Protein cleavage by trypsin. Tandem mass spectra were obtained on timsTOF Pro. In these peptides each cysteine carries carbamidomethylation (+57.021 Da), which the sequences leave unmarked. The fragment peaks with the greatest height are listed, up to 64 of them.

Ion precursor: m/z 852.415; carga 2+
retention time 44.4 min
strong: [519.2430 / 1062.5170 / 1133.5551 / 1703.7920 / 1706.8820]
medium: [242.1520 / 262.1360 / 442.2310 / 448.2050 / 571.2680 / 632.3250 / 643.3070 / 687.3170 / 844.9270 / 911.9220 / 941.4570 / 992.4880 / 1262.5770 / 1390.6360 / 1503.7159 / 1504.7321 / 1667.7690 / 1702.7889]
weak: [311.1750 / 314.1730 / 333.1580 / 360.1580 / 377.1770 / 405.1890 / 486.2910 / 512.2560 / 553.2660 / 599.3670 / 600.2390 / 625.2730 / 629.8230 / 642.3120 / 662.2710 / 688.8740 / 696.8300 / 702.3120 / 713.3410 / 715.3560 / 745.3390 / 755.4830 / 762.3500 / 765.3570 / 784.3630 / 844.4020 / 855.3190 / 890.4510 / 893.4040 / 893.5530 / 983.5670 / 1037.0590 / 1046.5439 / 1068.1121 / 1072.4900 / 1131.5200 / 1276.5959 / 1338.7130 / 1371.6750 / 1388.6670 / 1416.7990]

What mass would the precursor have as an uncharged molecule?
1702.815 Da, found by subtracting 1.00728 from the m/z and multiplying the difference by 2.

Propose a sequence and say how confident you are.
AELQEAADLMLAADDK (very high, 99%)

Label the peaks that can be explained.
y2 +DK	262.1360
y4 +AD	448.2050
y5 +A	519.2430
y6 +L	632.3250
y10	1062.5170
y11 +A	1133.5551
y12 +E	1262.5770
y13 +Q	1390.6360
y14 +L	1503.7159
b3 +AEL	314.1730
b4 +Q	442.2310
b5 +E	571.2680
b6 +A	642.3120
b7 +A	713.3410
b9 +DL	941.4570
b10 +M	1072.4900
y13-NH3++	687.3170
b5-H2O	553.2660
b6-NH3	625.2730
LQ internal	242.1520
DLM internal	360.1580
y14 isotope	1504.7321